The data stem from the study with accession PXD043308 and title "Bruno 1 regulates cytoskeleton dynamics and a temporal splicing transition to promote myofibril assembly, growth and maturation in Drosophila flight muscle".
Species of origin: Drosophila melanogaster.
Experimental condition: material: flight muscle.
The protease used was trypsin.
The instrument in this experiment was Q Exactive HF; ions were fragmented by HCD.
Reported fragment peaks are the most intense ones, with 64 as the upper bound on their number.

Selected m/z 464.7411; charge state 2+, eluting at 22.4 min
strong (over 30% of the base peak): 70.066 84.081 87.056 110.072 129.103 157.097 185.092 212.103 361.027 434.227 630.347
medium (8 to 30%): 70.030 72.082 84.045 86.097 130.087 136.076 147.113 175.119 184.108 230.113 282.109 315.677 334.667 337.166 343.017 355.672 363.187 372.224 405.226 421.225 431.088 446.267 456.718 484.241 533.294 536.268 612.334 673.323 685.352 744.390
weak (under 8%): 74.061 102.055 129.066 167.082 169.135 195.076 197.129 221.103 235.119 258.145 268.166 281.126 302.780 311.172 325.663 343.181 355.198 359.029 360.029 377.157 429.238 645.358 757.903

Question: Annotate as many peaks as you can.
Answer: 147.113 -> y1, 363.187 -> y3, 434.227 -> y4, 533.294 -> y5, 630.347 -> y6, 315.677 -> y6^2+, 744.390 -> y7, 421.225 -> y8^2+, 185.092 -> b2, 129.103 -> y1-18, 130.087 -> y1-17, 258.145 -> y2-18, 612.334 -> y6-18, 167.082 -> b2-18, 281.126 -> b3-18, 282.109 -> b3-17, 157.097 -> a2, 169.135 -> internal PV-28, 184.108 -> internal PN-28, 197.129 -> internal PV, 212.103 -> internal PN, 268.166 -> internal PVA, 311.172 -> internal NPV, 355.198 -> internal PVAS, 484.241 -> internal PVASE, 70.066 -> imm. P, 72.082 -> imm. V, 84.045 -> imm. E-18, 84.081 -> imm. K-17, 87.056 -> imm. N, 102.055 -> imm. E

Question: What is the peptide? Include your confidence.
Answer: SPNPVASEK
Certainty: 99%

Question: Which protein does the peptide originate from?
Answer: Babos, isoform A (babos, Q9W258), residues 56 to 64.

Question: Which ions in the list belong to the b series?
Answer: b2.

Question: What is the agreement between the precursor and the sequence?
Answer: With a calculated m/z of 464.7404, the error comes to +1.6 ppm.